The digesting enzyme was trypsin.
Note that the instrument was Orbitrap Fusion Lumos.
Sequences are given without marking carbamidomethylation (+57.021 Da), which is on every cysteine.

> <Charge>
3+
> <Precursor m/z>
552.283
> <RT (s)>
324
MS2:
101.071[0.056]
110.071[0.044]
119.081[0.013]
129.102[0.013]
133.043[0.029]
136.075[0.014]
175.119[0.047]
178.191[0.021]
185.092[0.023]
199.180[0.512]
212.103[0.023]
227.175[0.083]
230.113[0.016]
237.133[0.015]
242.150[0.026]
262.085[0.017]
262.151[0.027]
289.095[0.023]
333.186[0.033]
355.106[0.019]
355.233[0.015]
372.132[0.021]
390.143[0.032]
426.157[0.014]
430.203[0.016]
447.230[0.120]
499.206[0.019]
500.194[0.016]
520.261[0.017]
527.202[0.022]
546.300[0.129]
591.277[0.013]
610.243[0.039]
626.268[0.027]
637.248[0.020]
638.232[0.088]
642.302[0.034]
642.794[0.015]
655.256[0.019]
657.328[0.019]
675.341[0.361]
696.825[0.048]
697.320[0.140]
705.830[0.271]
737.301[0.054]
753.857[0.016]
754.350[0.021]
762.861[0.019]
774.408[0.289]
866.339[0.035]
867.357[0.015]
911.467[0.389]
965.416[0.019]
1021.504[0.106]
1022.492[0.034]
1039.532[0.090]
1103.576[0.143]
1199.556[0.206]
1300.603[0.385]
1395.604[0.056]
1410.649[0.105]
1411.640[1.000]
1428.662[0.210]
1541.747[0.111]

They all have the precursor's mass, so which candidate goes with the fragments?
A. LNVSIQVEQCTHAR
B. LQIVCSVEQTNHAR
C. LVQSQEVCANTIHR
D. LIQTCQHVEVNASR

D fits best. How many b and y ions match? 2 for A, 5 for B, 2 for C and 16 for D.

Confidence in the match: secure
Assigned peaks: 175.119 (y1); 262.151 (y2); 333.186 (y3); 447.230 (y4); 546.300 (y5); 675.341 (y6); 774.408 (y7); 911.467 (y8); 1039.532 (y9); 520.261 (y9^2+); 1199.556 (y10); 1300.603 (y11); 1428.662 (y12); 1541.747 (y13); 227.175 (b2); 355.233 (b3); 430.203 (y4-17); 657.328 (y6-18); 1022.492 (y9-17); 591.277 (y10-18^2+); 1410.649 (y12-18); 1411.640 (y12-17); 705.830 (y12-18^2+); 762.861 (y13-17^2+); 199.180 (a2); 212.103 (int QT-18); 230.113 (int QT); 237.133 (int HV); 242.150 (int IQ); 262.085 (int TC); 289.095 (int CQ); 372.132 (int QTC-18); 390.143 (int QTC); 426.157 (int CQH); 527.202 (int TCQH); 101.071 (imm(Q)); 110.071 (imm(H)); 133.043 (imm(C(cam)))